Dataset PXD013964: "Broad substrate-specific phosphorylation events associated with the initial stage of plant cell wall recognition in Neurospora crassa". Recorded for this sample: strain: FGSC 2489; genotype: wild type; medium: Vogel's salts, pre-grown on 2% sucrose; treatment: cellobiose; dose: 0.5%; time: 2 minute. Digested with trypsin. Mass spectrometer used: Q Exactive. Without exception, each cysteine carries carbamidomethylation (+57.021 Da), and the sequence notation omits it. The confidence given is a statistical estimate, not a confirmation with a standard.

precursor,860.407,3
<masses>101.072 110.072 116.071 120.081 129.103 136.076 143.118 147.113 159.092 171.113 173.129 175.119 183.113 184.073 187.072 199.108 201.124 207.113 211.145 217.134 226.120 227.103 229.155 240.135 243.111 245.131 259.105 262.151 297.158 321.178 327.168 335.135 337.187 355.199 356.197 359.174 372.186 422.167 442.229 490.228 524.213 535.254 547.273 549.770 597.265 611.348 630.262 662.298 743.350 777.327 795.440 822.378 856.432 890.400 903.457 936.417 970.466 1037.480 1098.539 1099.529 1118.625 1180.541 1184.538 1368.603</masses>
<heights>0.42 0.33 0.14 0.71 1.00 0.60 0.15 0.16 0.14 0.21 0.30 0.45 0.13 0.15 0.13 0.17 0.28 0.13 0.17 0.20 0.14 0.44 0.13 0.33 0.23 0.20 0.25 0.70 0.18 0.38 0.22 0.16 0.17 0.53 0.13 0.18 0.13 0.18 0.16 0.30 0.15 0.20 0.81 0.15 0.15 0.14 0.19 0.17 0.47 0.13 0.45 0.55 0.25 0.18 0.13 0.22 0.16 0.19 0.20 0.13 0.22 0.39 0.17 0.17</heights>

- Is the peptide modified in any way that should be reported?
  No reportable modification.

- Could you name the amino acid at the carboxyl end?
  Arginine, i.e. R.

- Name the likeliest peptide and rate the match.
  SFSHGNILNQISTPFNPQYGDSR 90%

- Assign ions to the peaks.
  175.12 y1, 262.15 y2, 597.27 y5, 822.38 y7, 936.42 y8, 1180.54 y10, 1368.60 y12, 630.26 b6, 743.35 b7, 856.43 b8, 970.47 b9, 1098.54 b10, 549.77 b10^2, 207.11 a2, 359.17 int. PFN, 101.07 immonium Q, 110.07 immonium H, 120.08 immonium F, 136.08 immonium Y